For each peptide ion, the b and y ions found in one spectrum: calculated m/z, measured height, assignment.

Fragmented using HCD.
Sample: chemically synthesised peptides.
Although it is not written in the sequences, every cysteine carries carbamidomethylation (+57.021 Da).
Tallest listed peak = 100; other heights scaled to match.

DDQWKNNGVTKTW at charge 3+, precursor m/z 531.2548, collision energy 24
205.097: 10 = y1
231.061: 27 = b2
268.147: 4 = y4++
306.145: 13 = y2
317.682: 5 = y5++
346.192: 1 = y6++
359.120: 20 = b3
403.214: 1 = y7++
434.240: 6 = y3
451.194: 6 = b7++
479.704: 29 = b8++
524.283: 24 = y9++
529.239: 3 = b9++
535.287: 100 = y4
545.199: 7 = b4
617.322: 64 = y10++
634.356: 16 = y5
681.352: 21 = y11++
691.377: 15 = y6
694.334: 4 = b12++
738.865: 2 = y12++
787.337: 4 = b6
805.420: 2 = y7
901.380: 2 = b7
919.463: 2 = y8
958.401: 18 = b8

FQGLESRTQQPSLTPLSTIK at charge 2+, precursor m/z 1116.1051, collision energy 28
147.113: 11 = y1
260.197: 14 = y2
276.134: 10 = b2
333.156: 5 = b3
361.245: 19 = y3
448.277: 35 = y4
575.282: 6 = b5
658.413: 100 = y6
759.461: 30 = y7
787.402: 15 = b14++
818.416: 20 = b7
828.968: 28 = y15++
835.928: 8 = b15++
892.471: 7 = b16++
893.489: 6 = y16++
1043.052: 5 = b19++
1047.522: 15 = b9
1056.630: 47 = y10
1175.580: 75 = b10
1472.749: 25 = b13
1573.797: 65 = b14
1783.934: 6 = b16

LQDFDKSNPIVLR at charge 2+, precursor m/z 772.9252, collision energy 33
175.119: 40 = y1
242.150: 66 = b2
288.203: 25 = y2
357.177: 61 = b3
387.271: 22 = y3
463.793: 11 = y8++
500.355: 4 = y4
504.245: 6 = b4
521.306: 6 = y9++
523.251: 2 = b9++
579.793: 1 = b10++
594.840: 19 = y10++
597.408: 69 = y5
619.272: 11 = b5
629.327: 1 = b11++
652.354: 34 = y11++
711.451: 38 = y6
716.383: 22 = y12++
747.367: 5 = b6
798.483: 100 = y7
834.399: 6 = b7
926.578: 58 = y8
948.442: 7 = b8
1041.605: 47 = y9
1158.579: 2 = b10
1188.674: 27 = y10
1257.647: 2 = b11
1303.700: 62 = y11
1370.731: 1 = b12
1431.759: 2 = y12

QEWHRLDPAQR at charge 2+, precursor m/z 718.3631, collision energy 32
175.119: 9 = y1
258.108: 1 = b2
303.178: 1 = y2
444.188: 1 = b3
471.267: 100 = y4
496.773: 1 = y8++
567.278: 1 = b9++
586.294: 1 = y5
589.812: 6 = y9++
631.307: 1 = b10++
654.334: 2 = y10++
699.378: 3 = y6
737.348: 2 = b5
850.432: 1 = b6
965.459: 66 = b7
1133.549: 1 = b9
1261.607: 3 = b10

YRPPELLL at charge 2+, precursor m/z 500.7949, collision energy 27
132.102: 21 = y1
245.186: 19 = y2
320.172: 9 = b2
322.164: 2 = b5++
358.270: 1 = y3
378.706: 15 = b6++
417.224: 1 = b3
435.248: 31 = b7++
514.277: 1 = b4
584.365: 1 = y5
643.320: 22 = b5
681.418: 12 = y6
756.404: 100 = b6
837.519: 1 = y7
869.488: 44 = b7

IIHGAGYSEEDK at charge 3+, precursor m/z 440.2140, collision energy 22
147.113: 8 = y1
227.175: 3 = b2
246.650: 1 = b5++
260.616: 2 = y4++
262.140: 16 = y2
275.161: 1 = b6++
304.132: 35 = y5++
356.692: 5 = b7++
364.234: 6 = b3
385.664: 7 = y6++
391.182: 19 = y3
400.208: 5 = b8++
421.256: 2 = b4
464.730: 2 = b9++
492.293: 6 = b5
520.225: 37 = y4
546.733: 12 = y10++
549.314: 43 = b6
603.275: 16 = y11++
607.257: 100 = y5
712.378: 28 = b7
770.320: 4 = y6
799.410: 5 = b8
827.342: 5 = y7
928.452: 2 = b9
955.400: 3 = y9

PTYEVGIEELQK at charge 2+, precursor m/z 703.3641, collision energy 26
147.113: 11 = y1
199.108: 46 = b2
275.171: 10 = y2
362.171: 14 = b3
388.255: 10 = y3
458.261: 1 = y8++
491.214: 60 = b4
517.298: 12 = y4
590.282: 35 = b5
604.314: 5 = y10++
646.341: 22 = y5
647.304: 10 = b6
654.838: 2 = y11++
759.425: 12 = y6
760.388: 9 = b7
816.446: 100 = y7
889.430: 6 = b8
915.515: 48 = y8
1018.473: 7 = b9
1044.557: 26 = y9
1131.557: 4 = b10
1207.620: 48 = y10
1259.615: 3 = b11
1308.668: 18 = y11

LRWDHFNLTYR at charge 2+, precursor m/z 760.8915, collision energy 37
175.119: 84 = y1
270.192: 32 = b2
354.682: 27 = b5++
475.746: 29 = y7++
485.238: 62 = b7++
571.299: 83 = b4
813.425: 47 = y6
950.484: 100 = y7
1065.511: 34 = y8

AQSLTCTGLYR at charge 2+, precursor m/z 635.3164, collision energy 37
175.119: 20 = y1
200.103: 51 = b2
287.135: 19 = b3
338.182: 9 = y2
385.187: 1 = y6++
400.219: 1 = b4
435.711: 1 = y7++
451.266: 3 = y3
508.288: 17 = y4
609.336: 22 = y5
769.366: 36 = y6
870.414: 74 = y7
983.498: 27 = y8
1070.530: 100 = y9

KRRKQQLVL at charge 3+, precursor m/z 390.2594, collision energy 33
132.102: 48 = y1
231.170: 5 = y2
285.203: 2 = b2
349.233: 10 = b5++
413.262: 67 = b6++
441.304: 3 = b3
469.804: 100 = b7++
519.338: 44 = b8++
938.601: 3 = b7

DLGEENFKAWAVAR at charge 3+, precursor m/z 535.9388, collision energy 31
175.119: 6 = y1
229.118: 15 = b2
246.156: 5 = y2
286.140: 3 = b3
301.674: 1 = y5++
345.224: 6 = y3
401.240: 3 = y7++
415.182: 1 = b4
416.262: 15 = y4
474.774: 3 = y8++
531.796: 9 = y9++
596.317: 14 = y10++
602.341: 20 = y5
660.838: 6 = y11++
673.378: 37 = y6
680.830: 8 = b12++
689.349: 100 = y12++
745.891: 1 = y13++
801.473: 18 = y7
948.541: 7 = y8
1004.468: 1 = b9
1062.584: 3 = y9
1191.627: 2 = y10

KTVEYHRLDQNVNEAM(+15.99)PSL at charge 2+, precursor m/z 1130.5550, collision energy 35
110.071: 3 = imm(H)
132.102: 1 = y1
219.134: 22 = y2
230.150: 2 = b2
316.187: 100 = y3
329.218: 3 = b3
458.261: 6 = b4
463.222: 16 = y4
571.801: 4 = b9++
621.324: 4 = b5
635.831: 5 = b10++
692.852: 26 = b11++
742.386: 17 = b12++
758.383: 8 = b6
799.408: 32 = b13++
863.929: 40 = b14++
899.448: 50 = b15++
914.484: 10 = b7
972.965: 16 = b16++
1027.568: 5 = b8
1142.595: 34 = b9
1270.654: 5 = b10
1384.697: 4 = b11
1483.765: 2 = b12

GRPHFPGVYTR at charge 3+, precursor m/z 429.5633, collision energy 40
175.119: 40 = y1
214.130: 20 = b2
224.624: 15 = b4++
276.167: 7 = y2
298.159: 4 = b5++
298.164: 4 = y5++
311.183: 2 = b3
346.685: 12 = b6++
346.690: 12 = y6++
375.196: 1 = b7++
439.230: 23 = y3
448.242: 100 = b4
538.298: 14 = y4
595.310: 76 = b5
595.320: 76 = y5
692.363: 54 = b6
692.373: 54 = y6
749.384: 1 = b7
839.441: 1 = y7

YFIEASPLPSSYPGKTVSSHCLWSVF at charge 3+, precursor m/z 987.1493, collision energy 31
166.086: 8 = y1
265.155: 6 = y2
311.139: 100 = b2
424.223: 18 = b3
538.266: 4 = y4
553.266: 12 = b4
624.303: 7 = b5
651.350: 1 = y5
711.335: 7 = b6
802.898: 3 = y14++
811.381: 1 = y6
884.430: 1 = y15++
921.472: 4 = b8
927.946: 1 = y16++
948.440: 4 = y7
1019.988: 32 = y18++
1035.472: 1 = y8
1076.530: 2 = y19++
1125.057: 29 = y20++
1168.573: 18 = y21++
1204.091: 13 = y22++
1268.612: 9 = y23++
1322.620: 3 = y11
1325.155: 7 = y24++
1604.789: 10 = y14